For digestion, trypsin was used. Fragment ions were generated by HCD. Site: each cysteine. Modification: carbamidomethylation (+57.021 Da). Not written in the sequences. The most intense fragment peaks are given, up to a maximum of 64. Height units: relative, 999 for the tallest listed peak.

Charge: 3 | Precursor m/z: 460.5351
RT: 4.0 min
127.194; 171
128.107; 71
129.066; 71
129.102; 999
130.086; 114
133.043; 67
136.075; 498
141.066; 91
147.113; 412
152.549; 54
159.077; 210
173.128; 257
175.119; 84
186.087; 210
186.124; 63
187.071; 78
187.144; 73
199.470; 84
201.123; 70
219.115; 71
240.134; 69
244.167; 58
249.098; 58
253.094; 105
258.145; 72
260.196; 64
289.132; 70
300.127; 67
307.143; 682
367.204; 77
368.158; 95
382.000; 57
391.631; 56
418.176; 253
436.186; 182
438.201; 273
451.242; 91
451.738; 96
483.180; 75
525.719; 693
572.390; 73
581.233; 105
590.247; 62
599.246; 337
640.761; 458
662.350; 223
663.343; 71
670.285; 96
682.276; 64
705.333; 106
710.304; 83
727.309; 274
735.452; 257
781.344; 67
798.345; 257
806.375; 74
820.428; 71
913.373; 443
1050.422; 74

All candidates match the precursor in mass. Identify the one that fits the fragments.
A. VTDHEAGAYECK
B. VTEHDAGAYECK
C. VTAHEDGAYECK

VTEHDAGAYECK, candidate B. How many b and y ions match? 13 for A, 16 for B and 12 for C.

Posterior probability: 0.99
Matched peaks:
mz,ion
129.102,y1-H2O
525.719,y9 2+
307.143,y2
136.075,imm. Y
640.761,y11 2+
913.373,y8
147.113,y1
599.246,y4
727.309,y6
173.128,a2
798.345,y7
418.176,y3-H2O
159.077,DA-CO internal
436.186,y3
130.086,y1-NH3
253.094,HD internal
581.233,y4-H2O
670.285,y5
368.158,TEH internal
710.304,b7
187.071,DA internal
483.180,TEHD internal
1050.422,y9
129.066,AG internal
289.132,y2-H2O
201.123,b2
133.043,imm. C(cam)
781.344,b8
300.127,y4 2+
590.247,y10 2+